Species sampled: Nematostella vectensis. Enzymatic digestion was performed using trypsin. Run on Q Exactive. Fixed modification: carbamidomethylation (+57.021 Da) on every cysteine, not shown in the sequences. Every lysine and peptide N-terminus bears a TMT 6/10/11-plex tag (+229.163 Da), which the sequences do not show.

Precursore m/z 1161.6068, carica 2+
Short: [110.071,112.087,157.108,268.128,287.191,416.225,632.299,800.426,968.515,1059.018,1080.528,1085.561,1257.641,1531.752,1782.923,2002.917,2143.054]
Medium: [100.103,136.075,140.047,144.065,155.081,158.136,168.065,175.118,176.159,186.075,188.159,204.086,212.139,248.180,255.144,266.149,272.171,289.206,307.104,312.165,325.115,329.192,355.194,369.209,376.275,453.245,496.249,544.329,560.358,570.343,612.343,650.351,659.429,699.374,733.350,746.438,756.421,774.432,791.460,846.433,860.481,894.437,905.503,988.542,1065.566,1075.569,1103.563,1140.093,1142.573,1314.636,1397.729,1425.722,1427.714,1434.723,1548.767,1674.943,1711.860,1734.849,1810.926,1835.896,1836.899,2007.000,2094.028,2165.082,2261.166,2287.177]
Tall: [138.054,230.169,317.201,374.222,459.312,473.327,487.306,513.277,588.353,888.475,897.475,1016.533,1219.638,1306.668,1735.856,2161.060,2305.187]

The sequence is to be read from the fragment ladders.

Taking the precursor at m/z 1161.6068 with its charge of 2+, we get a neutral mass of 2321.199 Da.

y-ion ladder, read starting at the C-terminus, from H2O plus a proton (19.018):
y1 175.118: +156.100 = R
y2 272.171: +97.053 = P
y3 329.192: +57.021 = G
y4 416.225: +87.033 = S
y5 513.277: +97.052 = P
y6 612.343: +99.066 = V
y7 699.374: +87.031 = S
y8 800.426: +101.052 = T
y9 897.475: +97.049 = P
y10 968.515: +71.040 = A
y11 1065.566: +97.051 = P
y13 1219.638: +154.072 = a gap, perhaps G + P
y14 1306.668: +87.030 = S
y15 1434.723: +128.055 = Q
y16 1548.767: +114.044 = N
y17 1734.849: +186.082 = W
y18 1835.896: +101.047 = T
From the last y ion to the whole peptide (MH+): 486.31 = a gap, perhaps R + T, after taking off the terminal +229.16

For the b series, read from the N-terminus and start from a proton (1.007):
b1 317.201: +316.194 = S with the terminal +229.16
b2 374.222: +57.021 = G
b3 487.306: +113.084 = L/I
b4 588.353: +101.047 = T
b5 774.432: +186.079 = W
b6 888.475: +114.043 = N
b7 1016.533: +128.058 = Q
b8 1103.563: +87.030 = S
b10 1257.641: +154.078 = a gap, perhaps G + P
b12 1425.722: +168.081 = a gap, perhaps A + P

Together the steps give SGLTWNQS[154.078]PAPTSVPSGPR, with each open stretch written as its mass. Each L may be isoleucine.

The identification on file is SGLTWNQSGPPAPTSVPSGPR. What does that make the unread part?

- GP: calculated 154.074, observed 154.078
Total: 2321.197 Da calculated, 2321.199 Da from the precursor.

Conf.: 99%
Fragment ions: 175.118 (y1 +R) | 272.171 (y2 +P) | 329.192 (y3 +G) | 416.225 (y4 +S) | 513.277 (y5 +P) | 612.343 (y6 +V) | 699.374 (y7 +S) | 800.426 (y8 +T) | 897.475 (y9 +P) | 968.515 (y10 +A) | 1065.566 (y11 +P) | 1219.638 (y13 +GP) | 1306.668 (y14 +S) | 1434.723 (y15 +Q) | 1548.767 (y16 +N) | 1734.849 (y17 +W) | 1835.896 (y18 +T) | 317.201 (b1 +S) | 374.222 (b2 +G) | 487.306 (b3 +L) | 588.353 (b4 +T) | 774.432 (b5 +W) | 888.475 (b6 +N) | 1016.533 (b7 +Q) | 1103.563 (b8 +S) | 1257.641 (b10 +GP) | 1425.722 (b12 +PA) | 157.108 (y1-18) | 255.144 (y2-17) | 312.165 (y3-17) | 496.249 (y5-17) | 1531.752 (y16-17) | 570.343 (b4-18) | 756.421 (b5-18) | 1085.561 (b8-18) | 1142.573 (b9-18) | 289.206 (a1) | 459.312 (a3) | 560.358 (a4) | 746.438 (a5) | 860.481 (a6) | 988.542 (a7) | 1075.569 (a8) | 1397.729 (a12) | 155.081 (internal-GP) | 266.149 (internal-PPA) | 112.087 (immonium R-17) | 230.169 (intact tag)